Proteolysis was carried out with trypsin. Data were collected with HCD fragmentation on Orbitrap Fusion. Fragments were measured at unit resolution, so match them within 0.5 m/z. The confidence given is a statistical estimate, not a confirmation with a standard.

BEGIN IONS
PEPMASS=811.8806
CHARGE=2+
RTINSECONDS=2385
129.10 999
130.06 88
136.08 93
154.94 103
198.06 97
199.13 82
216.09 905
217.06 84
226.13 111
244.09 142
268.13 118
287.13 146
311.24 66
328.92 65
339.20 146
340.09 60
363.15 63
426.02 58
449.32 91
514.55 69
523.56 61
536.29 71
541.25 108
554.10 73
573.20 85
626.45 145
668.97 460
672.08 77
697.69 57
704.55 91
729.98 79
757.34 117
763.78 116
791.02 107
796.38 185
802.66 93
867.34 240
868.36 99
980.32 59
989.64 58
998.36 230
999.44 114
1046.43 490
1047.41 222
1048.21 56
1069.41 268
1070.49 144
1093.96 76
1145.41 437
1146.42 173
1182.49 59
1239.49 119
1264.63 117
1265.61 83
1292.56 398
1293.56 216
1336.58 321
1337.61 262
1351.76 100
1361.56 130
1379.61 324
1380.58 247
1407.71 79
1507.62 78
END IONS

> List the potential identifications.
SQAPGLAMASMESGGTK, probability 99%

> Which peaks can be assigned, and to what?
y5: 449.32
y8 +SME: 796.38
y9 +A: 867.34
y10 +M: 998.36
y11 +A: 1069.41
y12 +L: 1182.49
y13 +G: 1239.49
y14 +P: 1336.58
y14^2: 668.97
y15 +A: 1407.71
y15^2: 704.55
b2 +SQ: 216.09
b3 +A: 287.13
b6 +PGL: 554.10
y1-H2O: 129.10
y10-H2O: 980.32
b2-H2O: 198.06
b6-H2O: 536.29
precursor-H2O^2: 802.66
y9+i: 868.36
y10+i: 999.44
y11+i: 1070.49
y14+i: 1337.61

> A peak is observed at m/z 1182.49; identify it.
The signal at m/z 1182.49 corresponds to y12, namely the last 12 residues (LAMASMESGGTK), charge 1+.

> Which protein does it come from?
Pleiotropic regulator 1 (plrg1.S, A0A1L8HLS8), residues 160 to 176.

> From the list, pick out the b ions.
b2, b3 and b6.

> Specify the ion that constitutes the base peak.
m/z 129.10 = y1-H2O; the last residue (K), charge 1+ after loss of water.